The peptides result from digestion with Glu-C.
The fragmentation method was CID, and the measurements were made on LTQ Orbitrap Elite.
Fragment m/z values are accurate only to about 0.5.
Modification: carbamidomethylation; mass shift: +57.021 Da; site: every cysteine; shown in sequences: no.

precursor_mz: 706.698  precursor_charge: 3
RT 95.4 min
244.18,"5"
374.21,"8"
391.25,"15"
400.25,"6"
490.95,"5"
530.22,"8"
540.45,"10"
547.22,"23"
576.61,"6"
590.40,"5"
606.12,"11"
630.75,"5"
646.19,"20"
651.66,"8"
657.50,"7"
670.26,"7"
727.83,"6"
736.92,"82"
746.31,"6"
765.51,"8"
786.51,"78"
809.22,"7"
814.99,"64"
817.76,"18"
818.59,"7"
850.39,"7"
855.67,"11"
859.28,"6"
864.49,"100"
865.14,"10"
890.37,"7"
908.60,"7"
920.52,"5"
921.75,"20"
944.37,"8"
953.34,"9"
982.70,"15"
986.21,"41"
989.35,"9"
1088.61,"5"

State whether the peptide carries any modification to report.
Modifications to report: none.

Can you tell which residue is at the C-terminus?
It is glutamate (E).

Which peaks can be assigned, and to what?
  374.21 y(3)-NH3
  391.25 y(3)
  530.22 y(5)-NH3
  540.45 b(11) 2+
  547.22 y(5)
  606.12 b(12) 2+
  646.19 y(6)
  736.92 b(14) 2+
  786.51 b(15) 2+
  814.99 b(16) 2+
  817.76 y(15) 2+
  855.67 b(17)-H2O 2+
  864.49 b(17) 2+
  890.37 y(8)-H2O
  908.60 y(8)
  921.75 b(18) 2+
  953.34 y(18) 2+
  982.70 b(10)
  986.21 b(19) 2+

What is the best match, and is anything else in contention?
VIISAPSKDAPMYVVGVNEE [very high, 99%]

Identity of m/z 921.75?
Peak at m/z 921.75, assigned b(18) 2+: the first 18 residues (VIISAPSKDAPMYVVGVN), charge 2+.

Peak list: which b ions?
b10, b11, b12, b14, b15, b16, b17, b18 and b19.

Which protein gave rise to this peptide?
Glyceraldehyde-3-phosphate dehydrogenase 1 (tdh1, P78958), residues 119 to 138.

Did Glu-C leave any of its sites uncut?
The count is 1, after E19.